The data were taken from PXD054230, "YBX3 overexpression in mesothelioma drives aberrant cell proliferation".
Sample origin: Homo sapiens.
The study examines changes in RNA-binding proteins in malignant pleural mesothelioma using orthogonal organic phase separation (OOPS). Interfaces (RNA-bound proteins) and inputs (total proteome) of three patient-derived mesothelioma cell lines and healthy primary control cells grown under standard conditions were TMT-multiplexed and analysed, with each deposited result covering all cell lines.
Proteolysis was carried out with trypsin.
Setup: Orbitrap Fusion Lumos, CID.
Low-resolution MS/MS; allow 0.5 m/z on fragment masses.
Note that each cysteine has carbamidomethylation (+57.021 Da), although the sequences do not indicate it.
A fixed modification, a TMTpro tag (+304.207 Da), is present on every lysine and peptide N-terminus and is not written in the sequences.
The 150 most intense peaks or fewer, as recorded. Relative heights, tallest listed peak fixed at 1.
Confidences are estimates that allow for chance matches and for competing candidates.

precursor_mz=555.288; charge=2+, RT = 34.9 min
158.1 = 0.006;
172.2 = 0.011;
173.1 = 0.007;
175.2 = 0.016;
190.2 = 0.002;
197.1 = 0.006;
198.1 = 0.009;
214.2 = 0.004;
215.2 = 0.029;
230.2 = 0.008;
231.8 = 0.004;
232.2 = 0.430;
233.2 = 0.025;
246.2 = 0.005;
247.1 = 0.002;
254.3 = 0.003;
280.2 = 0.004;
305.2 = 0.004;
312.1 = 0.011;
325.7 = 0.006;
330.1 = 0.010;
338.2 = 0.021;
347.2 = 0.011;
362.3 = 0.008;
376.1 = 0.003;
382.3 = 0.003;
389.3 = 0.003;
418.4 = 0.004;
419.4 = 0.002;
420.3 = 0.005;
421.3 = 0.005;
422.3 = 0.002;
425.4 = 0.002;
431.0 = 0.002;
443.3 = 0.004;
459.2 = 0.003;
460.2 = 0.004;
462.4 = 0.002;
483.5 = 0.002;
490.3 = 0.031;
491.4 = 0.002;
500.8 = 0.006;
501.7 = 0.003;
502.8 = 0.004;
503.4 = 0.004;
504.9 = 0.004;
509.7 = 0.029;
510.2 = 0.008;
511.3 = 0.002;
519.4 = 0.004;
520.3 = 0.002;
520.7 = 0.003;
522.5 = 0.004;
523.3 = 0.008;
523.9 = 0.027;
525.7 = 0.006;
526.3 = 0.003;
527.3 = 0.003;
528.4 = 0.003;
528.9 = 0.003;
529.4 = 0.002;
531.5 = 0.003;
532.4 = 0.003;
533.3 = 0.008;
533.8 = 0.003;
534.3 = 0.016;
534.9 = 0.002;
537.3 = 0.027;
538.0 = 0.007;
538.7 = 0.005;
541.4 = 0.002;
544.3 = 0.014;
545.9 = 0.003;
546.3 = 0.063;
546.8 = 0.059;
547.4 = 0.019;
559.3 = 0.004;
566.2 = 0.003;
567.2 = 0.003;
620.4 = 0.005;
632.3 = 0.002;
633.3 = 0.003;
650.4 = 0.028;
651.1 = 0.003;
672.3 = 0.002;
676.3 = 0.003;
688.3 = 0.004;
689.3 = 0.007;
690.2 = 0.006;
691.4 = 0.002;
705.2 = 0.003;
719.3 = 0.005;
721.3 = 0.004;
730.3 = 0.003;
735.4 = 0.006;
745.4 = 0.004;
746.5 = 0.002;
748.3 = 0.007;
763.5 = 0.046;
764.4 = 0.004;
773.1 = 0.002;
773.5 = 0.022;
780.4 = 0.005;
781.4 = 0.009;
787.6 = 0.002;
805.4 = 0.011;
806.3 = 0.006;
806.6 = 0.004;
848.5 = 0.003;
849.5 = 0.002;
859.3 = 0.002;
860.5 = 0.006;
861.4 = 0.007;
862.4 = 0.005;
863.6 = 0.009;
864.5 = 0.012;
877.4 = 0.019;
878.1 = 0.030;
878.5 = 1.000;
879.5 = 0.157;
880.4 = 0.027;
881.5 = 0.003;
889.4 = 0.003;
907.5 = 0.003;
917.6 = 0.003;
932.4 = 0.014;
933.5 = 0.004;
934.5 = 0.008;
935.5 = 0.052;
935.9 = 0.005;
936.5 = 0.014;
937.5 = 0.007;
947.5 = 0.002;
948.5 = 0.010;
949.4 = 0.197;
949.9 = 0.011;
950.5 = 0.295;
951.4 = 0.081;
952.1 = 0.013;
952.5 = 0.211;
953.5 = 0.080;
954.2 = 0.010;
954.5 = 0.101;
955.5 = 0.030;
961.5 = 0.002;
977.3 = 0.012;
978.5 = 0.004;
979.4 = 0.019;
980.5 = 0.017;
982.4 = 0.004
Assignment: GQCLDGR
Posterior probability: 0.98
PTMs: only the fixed ones; Molecular formula: C38[13C]7H77N13[15N]2O15S; Calculated monoisotopic mass: 1108.5620 Da; Explained intensity: 49%; Bonds covered: 5 of 6; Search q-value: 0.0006; Residues the ladder does not order: G1-Q2
What each peak is: 232.2 is y2 | 490.3 is b2 | 650.4 is b3 | 763.5 is b4 | 878.5 is b5 | 935.5 is b6 | 215.2 is y2-NH3 | 546.3 is precursor-H2O++ | 491.4 is b2 isotope | 764.4 is b4 isotope | 879.5 is b5 isotope